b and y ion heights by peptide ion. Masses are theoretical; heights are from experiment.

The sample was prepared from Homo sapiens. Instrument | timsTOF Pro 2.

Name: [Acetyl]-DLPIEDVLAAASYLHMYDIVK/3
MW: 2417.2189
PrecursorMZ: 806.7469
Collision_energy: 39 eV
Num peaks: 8
634.821 86 y(10)(2+)
670.339 53 y(11)(2+)
725.335 100 b(6)
847.453 47 y(15)(2+)
1079.562 51 b(10)
1150.599 30 b(11)
1268.634 40 y(10)
1339.672 21 y(11)

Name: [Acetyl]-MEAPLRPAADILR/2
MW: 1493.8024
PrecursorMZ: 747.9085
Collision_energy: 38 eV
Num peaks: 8
374.138 46 b(3)
401.287 45 y(3)
740.376 59 b(6)
755.441 35 y(7)
1094.530 100 b(10)
1207.614 29 b(11)
1320.698 25 b(12)
1321.759 36 y(12)

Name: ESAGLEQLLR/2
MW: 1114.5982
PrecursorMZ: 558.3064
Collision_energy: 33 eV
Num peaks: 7
345.140 63 b(4)
401.287 78 y(3)
529.346 44 y(4)
658.388 100 y(5)
771.472 28 y(6)
828.494 78 y(7)
899.531 9 y(8)

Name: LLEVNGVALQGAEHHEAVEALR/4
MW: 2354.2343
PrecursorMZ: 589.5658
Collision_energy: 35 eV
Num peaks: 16
356.218 43 b(3)
359.240 60 y(3)
488.283 43 y(4)
531.278 54 y(9)(2+)
631.318 96 y(11)(2+)
658.388 58 y(6)
659.829 98 y(12)(2+)
723.858 46 y(13)(2+)
725.419 23 b(7)
780.400 100 y(14)(2+)
787.431 61 y(7)
815.918 90 y(15)(2+)
924.490 44 y(8)
934.487 56 b(18)(2+)
950.985 44 y(18)(2+)
1318.650 22 y(12)

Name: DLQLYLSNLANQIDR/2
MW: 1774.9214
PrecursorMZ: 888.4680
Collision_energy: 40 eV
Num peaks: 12
357.177 62 b(3)
403.230 100 y(3)
470.261 81 b(4)
633.324 84 b(5)
645.331 48 y(5)
716.369 67 y(6)
746.408 64 b(6)
829.453 74 y(7)
833.440 51 b(7)
943.496 25 y(8)
1030.528 58 y(9)
1143.612 53 y(10)

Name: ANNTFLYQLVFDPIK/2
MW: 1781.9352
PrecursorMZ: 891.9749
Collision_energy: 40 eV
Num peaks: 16
300.130 40 b(3)
357.250 68 y(3)
401.178 24 b(4)
472.277 10 y(4)
548.246 63 b(5)
619.345 44 y(5)
661.330 63 b(6)
718.413 64 y(6)
824.394 30 b(7)
831.497 63 y(7)
959.556 100 y(8)
1065.536 45 b(9)
1122.619 31 y(9)
1235.703 75 y(10)
1311.673 62 b(11)
1382.772 78 y(11)

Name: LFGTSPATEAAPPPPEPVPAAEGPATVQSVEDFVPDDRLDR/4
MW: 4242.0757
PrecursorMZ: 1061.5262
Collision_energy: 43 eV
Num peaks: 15
419.229 52 b(4)
674.358 63 y(5)
886.438 33 y(7)
904.441 100 b(9)
975.478 28 b(10)
1030.008 50 y(18)(2+)
1046.515 46 b(11)
1123.040 50 y(20)(2+)
1143.568 23 b(12)
1158.559 31 y(21)(2+)
1194.077 64 y(22)(2+)
1242.604 62 y(23)(2+)
1340.664 26 y(25)(2+)
1453.712 37 y(27)(2+)
1502.238 9 y(28)(2+)

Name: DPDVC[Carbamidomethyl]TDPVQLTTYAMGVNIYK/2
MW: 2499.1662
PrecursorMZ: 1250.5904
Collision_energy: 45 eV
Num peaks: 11
310.176 100 y(2)
328.114 59 b(3)
423.260 75 y(3)
427.182 73 b(4)
693.393 54 y(6)
803.288 51 b(7)
824.433 26 y(7)
999.409 31 b(9)
1058.534 52 y(9)
1127.467 49 b(10)
1159.582 25 y(10)

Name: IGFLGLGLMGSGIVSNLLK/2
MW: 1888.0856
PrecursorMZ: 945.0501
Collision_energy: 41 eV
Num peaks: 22
260.197 65 y(2)
318.181 13 b(3)
431.265 43 b(4)
487.324 95 y(4)
488.287 67 b(5)
574.356 56 y(5)
601.371 34 b(6)
658.392 85 b(7)
673.424 58 y(6)
771.476 14 b(8)
786.508 48 y(7)
843.530 56 y(8)
902.517 65 b(9)
959.538 42 b(10)
987.583 100 y(10)
1118.624 69 y(11)
1288.729 69 y(13)
1315.744 11 b(14)
1401.813 23 y(14)
1402.776 46 b(15)
1458.835 33 y(15)
1571.919 33 y(16)

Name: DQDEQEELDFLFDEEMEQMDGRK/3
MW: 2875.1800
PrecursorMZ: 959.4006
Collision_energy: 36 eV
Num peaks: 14
359.120 71 b(3)
360.235 60 y(3)
616.221 12 b(5)
684.282 62 y(11)(2+)
745.263 10 b(6)
757.816 100 y(12)(2+)
874.306 69 b(7)
945.406 70 y(15)(2+)
1066.469 86 y(17)(2+)
1123.487 45 y(9)
1130.990 80 y(18)(2+)
1195.020 41 y(19)(2+)
1259.541 86 y(20)(2+)
1317.055 98 y(21)(2+)

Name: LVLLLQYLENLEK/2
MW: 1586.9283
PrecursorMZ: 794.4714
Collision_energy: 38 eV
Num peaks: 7
632.325 74 y(5)
745.409 100 y(6)
908.472 28 y(7)
956.618 59 b(8)
1149.615 67 y(9)
1262.699 75 y(10)
1312.787 35 b(11)

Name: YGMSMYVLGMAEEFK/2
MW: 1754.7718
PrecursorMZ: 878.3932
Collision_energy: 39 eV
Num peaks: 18
221.092 56 b(2)
352.133 45 b(3)
423.224 34 y(3)
439.165 30 b(4)
552.266 37 y(4)
570.205 53 b(5)
623.304 41 y(5)
733.268 6 b(6)
754.344 47 y(6)
811.365 100 y(7)
832.337 55 b(7)
924.450 83 y(8)
945.421 30 b(8)
1023.518 51 y(9)
1133.483 50 b(10)
1186.581 42 y(10)
1317.622 26 y(11)
1404.654 24 y(12)